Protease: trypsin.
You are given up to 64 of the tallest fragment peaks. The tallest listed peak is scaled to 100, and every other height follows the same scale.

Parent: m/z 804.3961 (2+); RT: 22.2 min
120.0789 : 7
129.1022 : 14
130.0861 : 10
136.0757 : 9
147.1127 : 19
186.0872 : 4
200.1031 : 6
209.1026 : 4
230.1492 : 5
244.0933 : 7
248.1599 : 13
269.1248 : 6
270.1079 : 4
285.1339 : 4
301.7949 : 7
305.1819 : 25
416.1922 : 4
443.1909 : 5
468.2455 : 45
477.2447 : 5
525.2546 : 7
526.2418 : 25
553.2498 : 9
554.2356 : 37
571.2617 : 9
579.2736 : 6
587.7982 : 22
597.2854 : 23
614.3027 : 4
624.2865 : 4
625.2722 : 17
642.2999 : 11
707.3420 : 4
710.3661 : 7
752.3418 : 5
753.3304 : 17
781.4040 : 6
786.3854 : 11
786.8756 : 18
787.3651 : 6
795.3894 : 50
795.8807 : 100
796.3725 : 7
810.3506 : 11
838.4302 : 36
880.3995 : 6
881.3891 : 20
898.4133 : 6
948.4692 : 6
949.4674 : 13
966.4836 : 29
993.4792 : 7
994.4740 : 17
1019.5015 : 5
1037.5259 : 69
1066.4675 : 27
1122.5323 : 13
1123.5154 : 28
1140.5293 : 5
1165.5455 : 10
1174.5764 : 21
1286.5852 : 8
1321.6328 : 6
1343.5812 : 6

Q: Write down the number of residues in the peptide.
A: Residues: 15.

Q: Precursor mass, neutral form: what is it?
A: Applying (m/z − 1.00728) × 2 yields 1606.778 Da.

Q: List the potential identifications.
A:
  QGTFHAQGAIEYGTK (confidence 99%)

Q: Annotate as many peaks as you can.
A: F immonium = 120.0789; y1-18 = 129.1022; y1-17 = 130.0861; Y immonium = 136.0757; y1 = 147.1127; b2 = 186.0872; internal-AQ = 200.1031; internal-HA = 209.1026; y2-18 = 230.1492; y2 = 248.1599; b3-18 = 269.1248; b3-17 = 270.1079; internal-FH = 285.1339; y3 = 305.1819; b4-18 = 416.1922; y4 = 468.2455; b5-18 = 553.2498; b5-17 = 554.2356; b5 = 571.2617; y5-18 = 579.2736; y11^2 = 587.7982; y5 = 597.2854; a6 = 614.3027; b6-18 = 624.2865; b6-17 = 625.2722; b6 = 642.2999; y6 = 710.3661; b7-18 = 752.3418; b7-17 = 753.3304; y7 = 781.4040; p-18^2 = 795.3894; p-17^2 = 795.8807; b8-17 = 810.3506; y8 = 838.4302; b9-18 = 880.3995; b9-17 = 881.3891; b9 = 898.4133; y9-18 = 948.4692; y9-17 = 949.4674; y9 = 966.4836; b10-18 = 993.4792; b10-17 = 994.4740; y10-18 = 1019.5015; y10 = 1037.5259; b11-18 = 1122.5323; b11-17 = 1123.5154; b11 = 1140.5293; y11 = 1174.5764; b12-17 = 1286.5852; y12 = 1321.6328; b13-17 = 1343.5812

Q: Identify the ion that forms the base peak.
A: mz=795.8807; ion=p-17^2; description=the whole peptide after loss of ammonia

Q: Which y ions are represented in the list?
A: y1, y2, y3, y4, y5, y6, y7, y8, y9, y10, y11 and y12.

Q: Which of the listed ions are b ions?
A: b2, b5, b6, b9 and b11.

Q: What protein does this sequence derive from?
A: Succinate--CoA ligase [ADP-forming] subunit alpha, mitochondrial (SMACR_03928, A0A8S9A0M0), residues 54 to 68.